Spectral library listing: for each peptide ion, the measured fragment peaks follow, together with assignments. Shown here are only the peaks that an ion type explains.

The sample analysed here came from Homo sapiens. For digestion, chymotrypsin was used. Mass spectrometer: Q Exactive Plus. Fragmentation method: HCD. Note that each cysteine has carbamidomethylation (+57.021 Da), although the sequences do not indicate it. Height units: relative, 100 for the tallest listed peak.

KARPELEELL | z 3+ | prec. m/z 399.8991
> 102.0554(36) immonium E
> 132.1019(100) y1
> 259.0923(9) int EE
> 412.7326(32) b7++
> 468.2485(17) b8-H2O++
> 468.7432(17) b8-NH3++
> 477.2551(68) b8++
> 533.7972(16) b9++
> 582.3289(8) b5
> 678.3868(6) b6-NH3
> 695.4171(11) b6
> 824.4531(26) b7
> 953.5031(52) b8
Match probability: 99%

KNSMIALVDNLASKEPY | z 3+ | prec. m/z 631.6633
> 104.0528(3) immonium M
> 136.0754(5) immonium Y
> 157.1329(4) int IA-CO
> 182.0806(14) y1
> 185.1279(5) int IA
> 202.0817(3) int NS
> 215.1024(6) int VD
> 216.1336(16) int SK
> 230.0770(13) int DN
> 243.1447(4) b2
> 279.1331(100) y2
> 287.1704(13) int ASK
> 323.1726(4) b6++
> 327.1642(5) int SKE-H2O
> 329.1455(8) int VDN
> 333.1204(4) int NSM
> 343.1599(4) int DNL
> 345.1763(12) int SKE
> 379.7170(5) b7++
> 390.1651(5) y3-H2O
> 408.1769(5) y3
> 414.1972(3) int DNLA
> 416.2128(44) int ASKE
> 442.2295(5) int LVDN
> 461.2177(5) b4
> 536.2687(7) y4
> 546.3043(3) a5
> 557.2786(3) b5-NH3
> 574.3002(19) b5
> 600.3239(12) b11++
> 623.3035(19) y5
> 628.3088(4) b6-NH3
> 645.3375(44) b6
> 694.3386(33) y6
> 730.4288(4) a7
> 758.4243(48) b7
> 798.9288(4) b15-H2O++
> 799.4209(5) b15-NH3++
> 807.4164(3) y7
> 807.9271(8) b15++
> 808.4308(9) b15++ isotope
> 857.4909(13) b8
> 972.5152(16) b9
> 1036.4937(4) y9
> 1086.5583(20) b10
Match probability: 99%